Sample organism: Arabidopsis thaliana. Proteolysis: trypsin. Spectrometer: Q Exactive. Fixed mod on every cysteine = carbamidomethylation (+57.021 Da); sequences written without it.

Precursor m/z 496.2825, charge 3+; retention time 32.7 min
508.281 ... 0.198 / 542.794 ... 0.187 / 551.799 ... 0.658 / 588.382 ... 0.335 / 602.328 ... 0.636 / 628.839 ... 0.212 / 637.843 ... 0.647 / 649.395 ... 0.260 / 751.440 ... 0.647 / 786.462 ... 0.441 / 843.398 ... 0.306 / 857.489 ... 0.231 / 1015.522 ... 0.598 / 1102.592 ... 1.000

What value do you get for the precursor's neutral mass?
Evaluating 3 × (m/z − 1.00728) gives 1485.826 Da.

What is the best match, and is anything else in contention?
- IVATSGTAHFLELK [0.99]

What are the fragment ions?
y5 = 649.395, y6 = 786.462, y7 = 857.489, y9(2+) = 508.281, y10 = 1102.592, y10(2+) = 551.799, y11(2+) = 602.328, y12(2+) = 637.843, y10-18(2+) = 542.794, y12-18(2+) = 628.839

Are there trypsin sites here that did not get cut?
Missed cleavages: none.

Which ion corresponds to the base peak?
The signal at m/z 1102.592 corresponds to y10, namely the last 10 residues (SGTAHFLELK), charge 1+.

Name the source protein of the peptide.
Carbamoyl phosphate synthase arginine-specific large chain, chloroplastic (CARB, Q42601), residues 1076 to 1089; the same sequence is also encoded elsewhere (other genes: 3).

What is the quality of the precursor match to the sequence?
Error +4.4 ppm vs. calculated m/z 496.2803.